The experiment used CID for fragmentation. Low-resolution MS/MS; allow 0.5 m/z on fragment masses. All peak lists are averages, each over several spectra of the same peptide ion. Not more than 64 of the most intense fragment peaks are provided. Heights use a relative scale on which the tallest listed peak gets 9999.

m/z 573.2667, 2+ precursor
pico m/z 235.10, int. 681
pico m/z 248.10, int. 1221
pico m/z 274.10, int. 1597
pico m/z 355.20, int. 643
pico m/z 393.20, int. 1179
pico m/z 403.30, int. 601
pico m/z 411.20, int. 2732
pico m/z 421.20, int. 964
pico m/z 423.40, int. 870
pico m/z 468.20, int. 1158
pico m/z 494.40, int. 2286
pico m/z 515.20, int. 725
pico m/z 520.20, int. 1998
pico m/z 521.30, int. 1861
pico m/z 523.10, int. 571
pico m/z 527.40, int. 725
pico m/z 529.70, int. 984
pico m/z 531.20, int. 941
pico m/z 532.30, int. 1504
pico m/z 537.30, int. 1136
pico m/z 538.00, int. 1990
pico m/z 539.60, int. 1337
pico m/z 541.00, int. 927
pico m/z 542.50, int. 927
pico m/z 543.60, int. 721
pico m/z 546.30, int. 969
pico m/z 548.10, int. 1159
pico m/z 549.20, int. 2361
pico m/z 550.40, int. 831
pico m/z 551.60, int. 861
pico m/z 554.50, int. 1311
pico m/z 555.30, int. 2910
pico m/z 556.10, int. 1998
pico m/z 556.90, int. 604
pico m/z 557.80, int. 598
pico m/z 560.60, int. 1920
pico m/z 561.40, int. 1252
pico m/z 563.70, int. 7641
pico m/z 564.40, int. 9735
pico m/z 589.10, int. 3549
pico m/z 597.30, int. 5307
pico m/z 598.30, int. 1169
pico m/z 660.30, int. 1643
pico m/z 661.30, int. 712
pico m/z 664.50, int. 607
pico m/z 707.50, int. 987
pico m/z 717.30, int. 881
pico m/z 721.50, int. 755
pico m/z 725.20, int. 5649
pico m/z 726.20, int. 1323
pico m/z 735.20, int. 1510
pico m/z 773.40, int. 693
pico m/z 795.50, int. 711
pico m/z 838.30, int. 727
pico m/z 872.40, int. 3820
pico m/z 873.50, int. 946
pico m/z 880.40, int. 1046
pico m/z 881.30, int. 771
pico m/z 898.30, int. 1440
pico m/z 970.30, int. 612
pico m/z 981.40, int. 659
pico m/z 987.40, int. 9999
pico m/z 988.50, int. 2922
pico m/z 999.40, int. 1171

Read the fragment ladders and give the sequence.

Charge 2+ and m/z 573.2667 put the neutral mass of the precursor at 1144.519 Da.

y series read C-terminus first; origin at water plus a proton (19.018):
y2 248.10: +229.08 = a gap that could be D + N, or K/Q + T
y3 411.20: +163.10 = Y
y4 597.30: +186.10 = W
y5 725.20: +127.90 = K/Q
y6 872.40: +147.20 = F
y7 987.40: +115.00 = D
Intact peptide (MH+) less the final y ion: 158.13 = a gap that could be A + S, or G + T

b series, N-terminal residue first, counted from a proton (1.007):
b(n) 274.10: +273.09 = a gap that could be S + W
b(n) 421.20: +147.10 = F
b(n) 549.20: +128.00 = K/Q
b(n) 735.20: +186.00 = W
b(n) 898.30: +163.10 = Y
b(n) 999.40: +101.10 = T
The gap from the last b ion to the whole peptide (MH+, less water) is 128.12, which corresponds to K/Q

That gives [158.13 Da]DF(K/Q)WYT(K/Q); these steps do not settle the rest.

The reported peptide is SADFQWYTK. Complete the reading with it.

SA weighs 158.069, for the gap of 158.13.
Calculated mass 1144.519 Da; observed 1144.519 Da.

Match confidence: 0.99
Fragment assignments:
248.10  y2
411.20  y3
597.30  y4
725.20  y5
872.40  y6
987.40  y7
494.40  y7²⁺
529.70  y8²⁺
274.10  b3
421.20  b4
549.20  b5
735.20  b6
898.30  b7
999.40  b8
393.20  y3-H2O
531.20  b5-H2O
717.30  b6-H2O
880.40  b7-H2O
981.40  b8-H2O
564.40  precursor-H2O²⁺
598.30  y4+i
726.20  y5+i
873.50  y6+i
988.50  y7+i